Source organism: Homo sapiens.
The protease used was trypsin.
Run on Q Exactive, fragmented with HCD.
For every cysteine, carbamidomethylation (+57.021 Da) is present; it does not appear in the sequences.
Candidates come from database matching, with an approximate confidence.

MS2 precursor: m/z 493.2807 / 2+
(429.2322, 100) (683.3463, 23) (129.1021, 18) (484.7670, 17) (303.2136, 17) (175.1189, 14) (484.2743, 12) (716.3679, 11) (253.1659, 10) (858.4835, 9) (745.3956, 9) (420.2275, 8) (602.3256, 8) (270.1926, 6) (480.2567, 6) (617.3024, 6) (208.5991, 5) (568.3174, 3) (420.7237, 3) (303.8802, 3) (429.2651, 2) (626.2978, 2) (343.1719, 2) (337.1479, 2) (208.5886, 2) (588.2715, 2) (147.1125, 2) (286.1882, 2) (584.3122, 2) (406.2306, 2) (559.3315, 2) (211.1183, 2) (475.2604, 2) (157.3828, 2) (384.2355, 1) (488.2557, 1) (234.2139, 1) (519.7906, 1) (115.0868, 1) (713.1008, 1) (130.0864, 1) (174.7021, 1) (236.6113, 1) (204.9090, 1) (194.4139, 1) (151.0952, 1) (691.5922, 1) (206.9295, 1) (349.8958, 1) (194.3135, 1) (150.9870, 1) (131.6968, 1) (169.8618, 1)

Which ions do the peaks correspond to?
y1 at 147.1125, y2 at 303.2136, y5 at 602.3256, y6 at 716.3679, b2 at 270.1926, b3 at 384.2355, b5 at 568.3174, b6 at 683.3463, b7 2+ at 420.2275, y1-H2O at 129.1021, y1-NH3 at 130.0864, y2-NH3 at 286.1882, y5-H2O at 584.3122, b2-NH3 at 253.1659, precursor-H2O 2+ at 484.2743, precursor-NH3 2+ at 484.7670

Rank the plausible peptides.
LRNPSDRK, high

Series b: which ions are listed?
b2, b3, b5, b6 and b7.